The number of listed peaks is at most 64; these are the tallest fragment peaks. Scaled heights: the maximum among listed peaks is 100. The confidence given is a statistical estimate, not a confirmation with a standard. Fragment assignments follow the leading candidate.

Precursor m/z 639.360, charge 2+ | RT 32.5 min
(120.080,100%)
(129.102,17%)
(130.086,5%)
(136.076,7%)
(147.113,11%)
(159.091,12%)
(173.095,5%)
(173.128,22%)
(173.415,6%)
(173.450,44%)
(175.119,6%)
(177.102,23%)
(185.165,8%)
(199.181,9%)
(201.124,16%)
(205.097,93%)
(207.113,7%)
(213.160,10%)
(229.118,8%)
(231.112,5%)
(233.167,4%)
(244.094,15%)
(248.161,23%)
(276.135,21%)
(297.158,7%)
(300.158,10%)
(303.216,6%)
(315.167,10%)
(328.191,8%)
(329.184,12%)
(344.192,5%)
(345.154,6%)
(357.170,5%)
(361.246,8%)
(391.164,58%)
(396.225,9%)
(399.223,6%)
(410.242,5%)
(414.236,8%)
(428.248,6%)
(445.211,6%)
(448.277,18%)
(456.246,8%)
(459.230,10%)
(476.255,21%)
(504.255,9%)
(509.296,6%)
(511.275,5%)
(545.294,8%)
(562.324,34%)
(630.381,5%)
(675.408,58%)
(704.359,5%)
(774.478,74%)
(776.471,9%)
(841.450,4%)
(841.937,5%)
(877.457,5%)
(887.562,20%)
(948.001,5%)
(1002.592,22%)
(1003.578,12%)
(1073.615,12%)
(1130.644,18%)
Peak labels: y1 = 147.113; y2 = 248.161; y3 = 361.246; y4 = 448.277; y5 = 562.324; y6 = 675.408; y7 = 774.478; y8 = 887.562; y9 = 1002.592; y10 = 1073.615; y11 = 1130.644; b2 = 205.097; b3 = 276.135; b4 = 391.164; b5 = 504.255; y1-H2O = 129.102; y1-NH3 = 130.086; y5-NH3 = 545.294; a2 = 177.102; a5 = 476.255; int(SL-CO) = 173.128; int(IV-CO) = 185.165; int(SL) = 201.124; int(IV) = 213.160; int(DI) = 229.118; int(GAD) = 244.094; int(INS-H2O) = 297.158; int(ADI) = 300.158; int(INS) = 315.167; int(ADIV) = 399.223; int(VINS) = 414.236; immonium F = 120.080
Peptide matches:
1. FGADIVINSLTK, probability 99%
PTMs: none; Elemental formula: C58H96N14O18; Calculated mass: 1276.7027 Da; Intensity explained: 75%; Source protein: Cys/Met metabolism PLP-dependent enzyme (HMPREF0397_2021, D5RFN6); Taxon: Fusobacterium nucleatum; Order taken from the database: none

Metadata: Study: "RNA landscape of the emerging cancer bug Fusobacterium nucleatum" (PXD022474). The analysed material came from Fusobacterium nucleatum subsp. nucleatum ATCC 23726. Proteolysis was carried out with trypsin. Spectra were acquired by HCD fragmentation; the instrument was Orbitrap Fusion.